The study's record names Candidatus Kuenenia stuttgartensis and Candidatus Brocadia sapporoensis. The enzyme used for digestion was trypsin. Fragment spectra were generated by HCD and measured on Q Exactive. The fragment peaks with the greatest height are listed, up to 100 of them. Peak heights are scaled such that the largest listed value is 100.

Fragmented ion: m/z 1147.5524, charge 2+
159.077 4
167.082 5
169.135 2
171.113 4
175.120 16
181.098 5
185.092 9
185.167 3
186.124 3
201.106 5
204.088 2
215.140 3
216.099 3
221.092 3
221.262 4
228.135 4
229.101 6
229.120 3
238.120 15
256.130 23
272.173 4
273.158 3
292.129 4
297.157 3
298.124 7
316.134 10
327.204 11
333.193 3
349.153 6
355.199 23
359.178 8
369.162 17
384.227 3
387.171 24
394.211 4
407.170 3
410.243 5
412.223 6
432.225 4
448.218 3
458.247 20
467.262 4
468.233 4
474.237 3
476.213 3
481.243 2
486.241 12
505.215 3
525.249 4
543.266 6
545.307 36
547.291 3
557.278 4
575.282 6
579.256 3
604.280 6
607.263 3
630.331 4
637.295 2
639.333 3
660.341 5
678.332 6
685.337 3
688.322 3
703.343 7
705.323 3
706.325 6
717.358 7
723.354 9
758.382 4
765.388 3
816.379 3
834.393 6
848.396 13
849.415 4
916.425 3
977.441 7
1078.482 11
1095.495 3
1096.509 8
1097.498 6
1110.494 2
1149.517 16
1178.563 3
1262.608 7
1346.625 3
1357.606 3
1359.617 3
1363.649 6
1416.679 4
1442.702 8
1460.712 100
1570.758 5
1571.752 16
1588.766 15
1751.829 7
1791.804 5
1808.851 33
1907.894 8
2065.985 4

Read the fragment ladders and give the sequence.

The precursor is at m/z 1147.5524, its charge is 2+, and its neutral mass is 2293.090 Da.

Series: y; read from: C-terminus; start: water plus a proton (19.018):
y1 175.120: +156.102 = R
y3 432.225: +257.105 = perhaps A + W, or E + Q (order unknown)
y4 545.307: +113.082 = L/I
y5 660.341: +115.034 = D
y6 717.358: +57.017 = G
y7 848.396: +131.038 = M
y8 977.441: +129.045 = E
y9 1078.482: +101.041 = T
y10 1149.517: +71.035 = A
y11 1262.608: +113.091 = L/I
y12 1363.649: +101.041 = T
y13 1460.712: +97.063 = P
y14 1588.766: +128.054 = Q
y15 1751.829: +163.063 = Y
y16 1808.851: +57.022 = G
y(n) 2065.985: +257.134 = perhaps A + W, or E + K, or R + T (order unknown)
From: last y ion; to: whole peptide (MH+); difference: 228.11 = perhaps D + L/I, or E + V, or M + P (order unknown)

b ions in order from the N-terminus, measured from a proton (1.007):
b2 229.101: +228.094 = perhaps D + L/I, or E + V, or M + P, or N + N (order unknown)
b3 316.134: +87.033 = S
b4 387.171: +71.037 = A
b5 486.241: +99.070 = V
b6 543.266: +57.025 = G
b7 706.325: +163.059 = Y
b8 834.393: +128.068 = Q

Result: <228.094>SAVGYQPTLATEMGDL<257.105>R, incomplete where a mass is shown. Any L could be I.

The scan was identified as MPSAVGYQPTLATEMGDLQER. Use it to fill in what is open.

MP weighs 228.093, for the gap of 228.094.
QE weighs 257.101, for the gap of 257.105.
Calculated mass 2293.072 Da; observed 2293.090 Da.

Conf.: near certain, 99%
Peak assignments:
- 175.120: y(1)
- 432.225: y(3)
- 545.307: y(4)
- 660.341: y(5)
- 717.358: y(6)
- 848.396: y(7)
- 977.441: y(8)
- 1078.482: y(9)
- 1149.517: y(10)
- 1262.608: y(11)
- 1363.649: y(12)
- 1460.712: y(13)
- 1588.766: y(14)
- 1751.829: y(15)
- 1808.851: y(16)
- 2065.985: y(19)
- 229.101: b(2)
- 316.134: b(3)
- 387.171: b(4)
- 486.241: b(5)
- 543.266: b(6)
- 706.325: b(7)
- 834.393: b(8)
- 1346.625: y(12)-NH3
- 1442.702: y(13)-H2O
- 1570.758: y(14)-H2O
- 1571.752: y(14)-NH3
- 1791.804: y(16)-NH3
- 298.124: b(3)-H2O
- 369.162: b(4)-H2O
- 468.233: b(5)-H2O
- 525.249: b(6)-H2O
- 688.322: b(7)-H2O
- 816.379: b(8)-H2O
- 201.106: a(2)
- 359.178: a(4)
- 458.247: a(5)
- 678.332: a(7)
- 159.077: SA internal
- 167.082: PS-H2O internal
- 171.113: AV internal
- 185.092: PS internal
- 215.140: TL internal
- 221.092: GY internal
- 228.135: AVG internal
- 229.120: DL internal
- 238.120: PSA-H2O internal
- 256.130: PSA internal
- 292.129: YQ internal
- 349.153: GYQ internal
- 355.199: PSAV internal
- 412.223: PSAVG internal
- 448.218: VGYQ internal
- 575.282: PSAVGY internal